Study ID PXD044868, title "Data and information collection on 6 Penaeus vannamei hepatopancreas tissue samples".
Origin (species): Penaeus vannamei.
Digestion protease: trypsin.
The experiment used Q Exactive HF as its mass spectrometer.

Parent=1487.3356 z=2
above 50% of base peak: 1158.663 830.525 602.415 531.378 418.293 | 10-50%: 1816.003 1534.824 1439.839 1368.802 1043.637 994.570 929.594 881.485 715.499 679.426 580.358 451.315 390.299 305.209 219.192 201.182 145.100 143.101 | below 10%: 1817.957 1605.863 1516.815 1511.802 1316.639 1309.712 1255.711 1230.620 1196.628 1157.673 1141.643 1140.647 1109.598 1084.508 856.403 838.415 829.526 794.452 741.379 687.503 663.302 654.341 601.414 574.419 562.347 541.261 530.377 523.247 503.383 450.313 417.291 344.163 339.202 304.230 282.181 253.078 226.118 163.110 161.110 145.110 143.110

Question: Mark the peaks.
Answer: 418.293 (b1) | 602.415 (b3) | 531.378 (b2) | 1158.663 (b8) | 830.525 (b5) | 451.315 (y1) | 715.499 (b4) | 1534.824 (y11) | 679.426 (y3) | 305.209 (intact tag) | 929.594 (b6) | 580.358 (y2) | 1439.839 (b11) | 1816.003 (y14) | 881.485 (y5) | 390.299 (a1) | 994.570 (y6) | 1043.637 (b7) | 1368.802 (b10) | 503.383 (a2) | 541.261 (int(PQLSD)) | 1196.628 (y8) | 226.118 (int(PQ)) | 794.452 (y4) | 1605.863 (y12) | 574.419 (a3) | 339.202 (int(PQL)) | 687.503 (a4) | 562.347 (y2-H2O) | 1109.598 (y7) | 1309.712 (y9) | 1141.643 (b8-NH3) | 654.341 (int(PQLSDI)) | 1140.647 (b8-H2O) | 1255.711 (b9) | 282.181 (int(PLA)) | 1516.815 (y11-H2O)

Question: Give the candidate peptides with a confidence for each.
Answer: [iTRAQ8plex]-LIAIDVNDPLAPQLSDISDVEK[iTRAQ8plex]
Probability correct: 99%

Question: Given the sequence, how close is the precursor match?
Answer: Calc. m/z 1487.3338, error +1.2 ppm.

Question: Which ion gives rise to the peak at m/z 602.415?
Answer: m/z 602.415 corresponds to b3, i.e. the first 3 residues (LIA), charge 1+.

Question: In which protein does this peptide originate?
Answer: Inorganic pyrophosphatase (C7M84_006569, A0A3R7PKM8), residues 197 to 218.

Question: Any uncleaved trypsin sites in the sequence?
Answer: None were missed.